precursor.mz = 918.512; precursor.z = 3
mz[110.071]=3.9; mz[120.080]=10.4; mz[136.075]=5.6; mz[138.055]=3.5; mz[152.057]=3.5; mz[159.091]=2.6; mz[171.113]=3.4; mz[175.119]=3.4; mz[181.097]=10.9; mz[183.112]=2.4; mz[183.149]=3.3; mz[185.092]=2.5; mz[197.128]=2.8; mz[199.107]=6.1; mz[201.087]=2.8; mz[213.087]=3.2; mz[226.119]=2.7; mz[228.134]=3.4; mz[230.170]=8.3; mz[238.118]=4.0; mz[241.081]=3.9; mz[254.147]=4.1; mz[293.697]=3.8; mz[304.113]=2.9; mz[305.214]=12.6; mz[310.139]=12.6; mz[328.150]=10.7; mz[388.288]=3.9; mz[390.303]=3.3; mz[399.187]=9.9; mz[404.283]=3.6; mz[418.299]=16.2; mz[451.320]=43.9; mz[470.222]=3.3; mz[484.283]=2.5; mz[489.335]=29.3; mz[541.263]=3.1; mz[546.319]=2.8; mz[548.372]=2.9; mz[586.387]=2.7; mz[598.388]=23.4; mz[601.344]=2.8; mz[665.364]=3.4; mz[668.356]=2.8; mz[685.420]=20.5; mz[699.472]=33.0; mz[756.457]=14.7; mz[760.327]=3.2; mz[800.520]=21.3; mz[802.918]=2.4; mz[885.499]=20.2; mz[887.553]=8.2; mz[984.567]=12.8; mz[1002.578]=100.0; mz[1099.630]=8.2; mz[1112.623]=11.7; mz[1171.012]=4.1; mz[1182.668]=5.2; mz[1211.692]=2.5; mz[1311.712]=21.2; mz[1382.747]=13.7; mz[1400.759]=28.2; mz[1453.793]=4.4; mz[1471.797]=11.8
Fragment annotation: 451.320 y1 +K(+304.21) | 598.388 y2 +F | 685.420 y3 +S | 756.457 y4 +A | 885.499 y5 +E | 984.567 y6 +V | 1112.623 y8 +GA | 1211.692 y9 +V | 418.299 b1 +(+304.21)-L | 489.335 b2 +A | 586.387 b3 +P | 699.472 b4 +I | 800.520 b5 +T | 887.553 b6 +S | 1002.578 b7 +D | 1099.630 b8 +P | 1400.759 b11 +TEA | 1471.797 b12 +A | 1182.668 b9-H2O | 1311.712 b10-H2O | 1382.747 b11-H2O | 1453.793 b12-H2O | 390.303 a1 | 171.113 internal AV | 181.097 internal PT-H2O | 185.092 internal DP-CO | 199.107 internal PT | 201.087 internal EA | 213.087 internal DP | 228.134 internal AVG | 304.113 internal TSD | 310.139 internal PTE-H2O | 328.150 internal PTE | 399.187 internal PTEA | 470.222 internal PTEAA | 541.263 internal PTEAAA | 120.080 Imm-F | 305.214 tag ion
Assignment: (+304.21)-LAPITSDPTEAAAVGAVEASFK(+304.21)
Confidence: 99%
Elemental formula: C111[13C]14H203N25[15N]4O39 | Intensity explained: 86% | Bonds covered: 18 of 21 | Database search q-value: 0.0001 | Protein: Pyruvate kinase PKM (Pkm, P52480) | Observed mass: 2752.514 Da

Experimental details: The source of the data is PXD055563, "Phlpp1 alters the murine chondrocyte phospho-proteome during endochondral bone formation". The sample analysed here came from Mus musculus. Sample details: material: chondrocytes; extract: phosphopeptide enriched (Fe-NTA); fraction: 05. Digestion protease: trypsin. Analysis was carried out on Orbitrap Fusion Lumos.